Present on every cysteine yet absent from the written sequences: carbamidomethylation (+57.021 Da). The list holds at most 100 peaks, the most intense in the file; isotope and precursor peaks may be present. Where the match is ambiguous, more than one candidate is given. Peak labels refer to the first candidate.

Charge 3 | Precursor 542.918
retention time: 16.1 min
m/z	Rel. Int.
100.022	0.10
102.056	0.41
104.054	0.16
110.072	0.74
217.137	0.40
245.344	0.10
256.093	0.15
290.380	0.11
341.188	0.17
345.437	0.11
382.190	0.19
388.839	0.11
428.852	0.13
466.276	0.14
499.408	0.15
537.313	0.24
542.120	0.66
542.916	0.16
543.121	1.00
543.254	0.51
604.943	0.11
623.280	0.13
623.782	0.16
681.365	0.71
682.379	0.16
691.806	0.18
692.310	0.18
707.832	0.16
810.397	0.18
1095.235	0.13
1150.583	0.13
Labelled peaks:
ion	m/z
y3 +YRK	466.276
y4 +A	537.313
y6 +GS	681.365
y6^2+	341.188
y7 +E	810.397
y11^2+	623.280
y12^2+ +H	691.806
b3 +MLH	382.190
a2	217.137
prec^3+	542.916
immonium E	102.056
immonium M	104.054
immonium H	110.072
y11^2+ isotope	623.782
y12^2+ isotope	692.310
Putative peptide: MLHSCTSEGSAYRK
Reliability: 90%
Alternatives: none in contention
Modified residues: only the fixed ones
Intensity explained: 52%
Cleavages seen: 6 of 13
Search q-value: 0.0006
From protein: Hepatocyte growth factor activator serine protease (Hgfac, Q9R098)
Residues: 115-128
Taxon: Mus musculus
Stretches of unproven order: M1-L2, S4-S7, G9-S10, Y12-K14

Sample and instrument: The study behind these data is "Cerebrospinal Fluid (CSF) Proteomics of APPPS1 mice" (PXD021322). Taxonomy: Mus musculus. The sample: material: cerebrospinal fluid; time: adult. The proteins were cleaved with trypsin. Precursors were fragmented using HCD; instrument: Q Exactive.